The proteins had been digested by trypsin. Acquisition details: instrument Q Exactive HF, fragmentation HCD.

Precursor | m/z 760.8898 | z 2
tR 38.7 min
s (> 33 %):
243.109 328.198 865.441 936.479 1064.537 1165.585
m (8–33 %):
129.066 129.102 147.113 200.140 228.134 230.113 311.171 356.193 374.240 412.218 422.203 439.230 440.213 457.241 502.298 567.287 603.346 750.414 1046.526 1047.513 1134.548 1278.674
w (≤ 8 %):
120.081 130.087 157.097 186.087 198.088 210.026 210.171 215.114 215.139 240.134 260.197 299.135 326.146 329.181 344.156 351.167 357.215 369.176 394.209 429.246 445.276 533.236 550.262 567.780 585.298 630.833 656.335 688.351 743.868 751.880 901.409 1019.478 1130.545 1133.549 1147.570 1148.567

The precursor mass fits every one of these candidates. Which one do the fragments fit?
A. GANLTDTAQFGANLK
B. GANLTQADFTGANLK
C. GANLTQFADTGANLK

(B)

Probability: 99%
Interpreted peaks: F immonium (120.08); b2 (129.07); y1-H2O (129.10); y1-NH3 (130.09); y1 (147.11); internal-AN (186.09); internal-NL-CO (200.14); a3 (215.11); internal-LT (215.14); internal-NL (228.13); internal-TQ (230.11); b3 (243.11); y2 (260.20); internal-NLT-H2O (311.17); a4 (328.20); internal-NLT (329.18); internal-TGAN (344.16); b4 (356.19); y3-NH3 (357.22); y3 (374.24); a5 (429.25); b5-H2O (439.23); b5-NH3 (440.21); y4 (445.28); b5 (457.24); y5 (502.30); b6-H2O (567.29); b6 (585.30); y6 (603.35); y12-H2O++ (630.83); b7 (656.34); y13-NH3++ (688.35); y7 (750.41); parent-H2O++ (751.88); y8 (865.44); b9-NH3 (901.41); y9 (936.48); b10 (1019.48); y10-H2O (1046.53); y10-NH3 (1047.51); y10 (1064.54); y11-H2O (1147.57); y11-NH3 (1148.57); y11 (1165.59); y12 (1278.67)